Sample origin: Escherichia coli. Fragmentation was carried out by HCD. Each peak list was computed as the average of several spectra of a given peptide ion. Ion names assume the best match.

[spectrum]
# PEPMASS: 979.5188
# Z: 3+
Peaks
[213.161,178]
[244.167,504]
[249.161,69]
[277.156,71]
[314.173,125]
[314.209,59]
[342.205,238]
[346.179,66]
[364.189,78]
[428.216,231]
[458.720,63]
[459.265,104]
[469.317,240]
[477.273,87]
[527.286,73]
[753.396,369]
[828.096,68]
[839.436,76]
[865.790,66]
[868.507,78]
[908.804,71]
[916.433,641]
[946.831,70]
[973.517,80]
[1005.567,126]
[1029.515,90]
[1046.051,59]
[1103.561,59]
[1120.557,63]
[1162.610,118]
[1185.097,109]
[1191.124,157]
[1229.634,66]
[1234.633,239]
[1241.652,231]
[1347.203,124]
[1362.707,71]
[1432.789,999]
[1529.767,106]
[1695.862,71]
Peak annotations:
* 244.167 = y2
* 469.317 = y4
* 868.507 = y7
* 1005.567 = y8
* 1162.610 = y19^2
* 1191.124 = y20^2
* 865.790 = y22^3
* 1362.707 = y23^2
* 908.804 = y23^3
* 213.161 = b2
* 342.205 = b3
* 1695.862 = b15
* 1103.561 = b19^2
* 1185.097 = b20^2
* 1234.633 = b21^2
* 1347.203 = b23^2
* 839.436 = b15-H2O^2
* 314.209 = a3
* 973.517 = p-H2O^3
Interpretation: VLEITGPHSYEQVLEHVHHYVPKPK, probability 90%
Chemical formula: C136H206N36O37
Calculated monoisotopic mass: 2935.5345 Da
Explained intensity: 42%
Cleavages seen: 11 of 24
Protein match: Ribosomal protein uS12 methylthiotransferase RimO (rimO, P0AEI4)
Species: Escherichia coli
Order not fixed by the main ion series: V1-L2, I4-T5, P7-E15, H16-V17, P22-K23, P24-K25